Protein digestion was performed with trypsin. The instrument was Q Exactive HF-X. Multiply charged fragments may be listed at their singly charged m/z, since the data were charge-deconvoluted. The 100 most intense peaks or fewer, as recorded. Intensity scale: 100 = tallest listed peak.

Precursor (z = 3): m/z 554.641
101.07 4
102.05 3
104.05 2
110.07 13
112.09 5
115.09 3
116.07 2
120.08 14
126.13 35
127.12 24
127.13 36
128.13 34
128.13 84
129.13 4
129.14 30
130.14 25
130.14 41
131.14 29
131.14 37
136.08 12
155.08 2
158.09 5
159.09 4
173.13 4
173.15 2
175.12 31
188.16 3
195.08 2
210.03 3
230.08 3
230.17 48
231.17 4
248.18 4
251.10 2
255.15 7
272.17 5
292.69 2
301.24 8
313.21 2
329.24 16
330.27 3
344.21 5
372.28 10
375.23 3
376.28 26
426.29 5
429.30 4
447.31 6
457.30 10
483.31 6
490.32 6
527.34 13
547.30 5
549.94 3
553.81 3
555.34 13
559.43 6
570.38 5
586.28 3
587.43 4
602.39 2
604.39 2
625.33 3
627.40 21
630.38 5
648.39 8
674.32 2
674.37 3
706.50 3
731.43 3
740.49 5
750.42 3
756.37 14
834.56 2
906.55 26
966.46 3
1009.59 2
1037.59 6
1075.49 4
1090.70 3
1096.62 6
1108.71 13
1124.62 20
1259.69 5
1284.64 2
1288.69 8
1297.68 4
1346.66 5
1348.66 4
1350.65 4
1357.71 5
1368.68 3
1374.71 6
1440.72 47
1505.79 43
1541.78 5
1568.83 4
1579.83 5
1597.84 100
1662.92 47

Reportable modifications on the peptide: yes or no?
Modified: yes (a TMT 6/10/11-plex tag on the N-terminus and a TMT 6/10/11-plex tag on K1).

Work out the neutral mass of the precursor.
1660.901 Da, where the mass equals 3 times (m/z − 1.00728).

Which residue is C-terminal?
That is arginine (R).

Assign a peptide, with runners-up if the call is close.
{"(+229.16)-K(+229.16)FGDMSYSIR": 0.99}

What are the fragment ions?
y1: 175.12
y3: 375.23
y5: 625.33
y6: 756.37
y9: 1075.49
b1: 587.43
b4: 906.55
b5: 1037.59
b6: 1124.62
b8: 1374.71
y1-NH3: 158.09
a1: 559.43
a2: 706.50
a5: 1009.59
a6: 1096.62
M immonium: 104.05
R-NH3 immonium: 112.09
F immonium: 120.08
Y immonium: 136.08
cleaved tag: 230.17
tag reporter: 126.13
tag reporter: 127.12
tag reporter: 127.13
tag reporter: 128.13
tag reporter: 128.13
tag reporter: 129.13
tag reporter: 129.14
tag reporter: 130.14
tag reporter: 130.14
tag reporter: 131.14
tag reporter: 131.14
cleaved tag 13C: 231.17

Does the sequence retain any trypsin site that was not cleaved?
Missed after K1; count 1.

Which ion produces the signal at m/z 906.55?
The identity of the m/z 906.55 peak is b4: the first 4 residues (KFGD), charge 1+.

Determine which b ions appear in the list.
b1, b4, b5, b6 and b8.